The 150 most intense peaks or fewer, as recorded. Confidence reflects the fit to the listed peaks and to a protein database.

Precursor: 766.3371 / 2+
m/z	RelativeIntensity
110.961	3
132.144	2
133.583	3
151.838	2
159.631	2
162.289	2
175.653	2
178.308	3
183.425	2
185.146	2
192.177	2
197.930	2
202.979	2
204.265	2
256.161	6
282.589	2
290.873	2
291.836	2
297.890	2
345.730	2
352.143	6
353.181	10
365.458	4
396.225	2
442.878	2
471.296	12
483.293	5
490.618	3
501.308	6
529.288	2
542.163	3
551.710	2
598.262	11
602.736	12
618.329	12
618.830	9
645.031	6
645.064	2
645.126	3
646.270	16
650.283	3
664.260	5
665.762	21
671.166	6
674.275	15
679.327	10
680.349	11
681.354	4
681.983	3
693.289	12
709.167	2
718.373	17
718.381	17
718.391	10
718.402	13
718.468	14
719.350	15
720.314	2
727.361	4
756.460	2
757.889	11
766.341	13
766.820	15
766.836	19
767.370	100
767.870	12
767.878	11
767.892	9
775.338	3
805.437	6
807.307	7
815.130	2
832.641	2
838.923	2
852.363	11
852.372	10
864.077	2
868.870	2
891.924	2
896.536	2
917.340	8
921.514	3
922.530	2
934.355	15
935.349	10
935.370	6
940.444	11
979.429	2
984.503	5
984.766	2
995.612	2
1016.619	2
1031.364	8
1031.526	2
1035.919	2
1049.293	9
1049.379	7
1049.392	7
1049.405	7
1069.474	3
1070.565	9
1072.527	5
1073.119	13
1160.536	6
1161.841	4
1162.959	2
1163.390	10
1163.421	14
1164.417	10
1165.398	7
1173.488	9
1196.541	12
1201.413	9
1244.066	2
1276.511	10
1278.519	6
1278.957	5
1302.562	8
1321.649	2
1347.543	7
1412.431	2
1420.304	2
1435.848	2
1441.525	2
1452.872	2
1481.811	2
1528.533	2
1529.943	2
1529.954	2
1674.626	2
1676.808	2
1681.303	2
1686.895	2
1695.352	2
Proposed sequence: ALAINDEC[Carbamidomethyl]Y[Phospho]QVR
Confidence: 0.99
Alternatives: -
Theoretical neutral mass: 1530.6538 Da
Precursor mass error: +3.8 ppm
Intensity explained: 13%
Bonds covered: 6 of 11
Source protein: Sister chromatid cohesion protein PDS5 homolog B (PDS5B, Q9NTI5)
Protein positions: 908-919
Measured neutral mass: 1530.660 Da
Specificity: one end was not made by the enzyme
Order taken from the database: A1-L2, C8-R12
Interpreted peaks: 483.29: b_5, 665.76: y_10-NH3^2, 674.28: y_10^2, 727.36: b_7, 934.36: y_6, 1031.36: y_7-H2O, 1049.38: y_7, 1163.42: y_8, 1164.42: y_8 M+1, 1276.51: y_9, 1347.54: y_10

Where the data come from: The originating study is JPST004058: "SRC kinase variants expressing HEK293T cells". The sample comes from Homo sapiens. Recorded for this sample: strain: HEK293T; material: cell lysate; extract: TiO2 phosphopeptide enrichment. Digestion enzyme: trypsin.